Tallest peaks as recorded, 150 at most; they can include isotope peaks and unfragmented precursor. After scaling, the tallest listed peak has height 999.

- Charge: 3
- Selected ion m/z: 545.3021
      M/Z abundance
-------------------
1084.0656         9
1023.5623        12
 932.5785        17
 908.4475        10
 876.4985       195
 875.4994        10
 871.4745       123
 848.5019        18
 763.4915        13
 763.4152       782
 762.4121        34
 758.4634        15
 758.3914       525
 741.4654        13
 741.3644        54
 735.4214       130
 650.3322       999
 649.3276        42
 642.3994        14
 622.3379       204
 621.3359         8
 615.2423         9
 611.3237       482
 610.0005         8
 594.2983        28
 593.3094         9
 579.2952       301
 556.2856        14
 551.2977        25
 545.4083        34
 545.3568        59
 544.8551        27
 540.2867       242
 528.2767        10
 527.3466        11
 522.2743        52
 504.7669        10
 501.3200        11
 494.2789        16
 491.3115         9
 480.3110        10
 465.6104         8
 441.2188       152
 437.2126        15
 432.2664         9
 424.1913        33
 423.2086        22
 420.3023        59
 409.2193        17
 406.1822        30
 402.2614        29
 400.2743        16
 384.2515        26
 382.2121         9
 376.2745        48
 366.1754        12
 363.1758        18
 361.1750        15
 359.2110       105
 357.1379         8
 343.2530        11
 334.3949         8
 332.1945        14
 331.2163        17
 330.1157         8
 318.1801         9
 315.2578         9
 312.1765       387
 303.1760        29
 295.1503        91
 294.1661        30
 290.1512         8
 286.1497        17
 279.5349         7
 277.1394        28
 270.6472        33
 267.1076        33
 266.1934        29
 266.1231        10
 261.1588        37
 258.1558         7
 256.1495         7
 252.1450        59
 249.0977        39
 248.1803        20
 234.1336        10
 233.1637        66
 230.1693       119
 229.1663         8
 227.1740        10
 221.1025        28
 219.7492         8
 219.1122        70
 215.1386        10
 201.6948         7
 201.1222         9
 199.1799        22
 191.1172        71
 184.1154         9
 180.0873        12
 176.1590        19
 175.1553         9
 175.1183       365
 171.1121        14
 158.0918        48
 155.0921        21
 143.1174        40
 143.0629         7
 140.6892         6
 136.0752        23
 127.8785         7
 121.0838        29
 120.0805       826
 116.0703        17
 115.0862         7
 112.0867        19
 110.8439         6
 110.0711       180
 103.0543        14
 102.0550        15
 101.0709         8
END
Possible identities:
1. (tmt)-EYGALLFAVEHR (99%)
PTMs: a TMT 6/10/11-plex tag on the N-terminus; Elemental formula: C73[13C]4H117N18[15N]O20; Share of listed intensity explained: 86%; From protein: Thymus-specific serine protease (NEMVEDRAFT_v1g175585, A7SYK4); Species: Nematostella vectensis; Neutral mass: 1632.884 Da
Identified fragments:
175.12: y1
312.18: y2
441.22: y3
540.29: y4
270.65: y4^2+
611.32: y5
758.39: y6
871.47: y7
359.21: b1
522.27: b2
579.30: b3
650.33: b4
763.42: b5
876.50: b6
1023.56: b7
158.09: y1-NH3
294.17: y2-H2O
295.15: y2-NH3
423.21: y3-H2O
424.19: y3-NH3
593.31: y5-H2O
594.30: y5-NH3
741.36: y6-NH3
331.22: a1
494.28: a2
551.30: a3
622.34: a4
735.42: a5
848.50: a6
143.12: int. AV-CO
171.11: int. AV
191.12: int. FA-CO
199.18: int. LL-CO
219.11: int. FA
227.17: int. LL
233.16: int. LF-CO
249.10: int. EH-H2O
261.16: int. LF
267.11: int. EH
318.18: int. FAV
332.19: int. LFA
366.18: int. VEH
437.21: int. AVEH
102.06: immonium E
110.07: immonium H
112.09: immonium R-NH3
120.08: immonium F
136.08: immonium Y
230.17: tag ion
121.08: immonium F M+1

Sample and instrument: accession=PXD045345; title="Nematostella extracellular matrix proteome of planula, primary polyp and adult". Organism(s): Nematostella vectensis. Experimental condition: material: decellularized mesoglea (extracellular matrix). The peptides come from proteins digested with trypsin. The measurements were made on Q Exactive.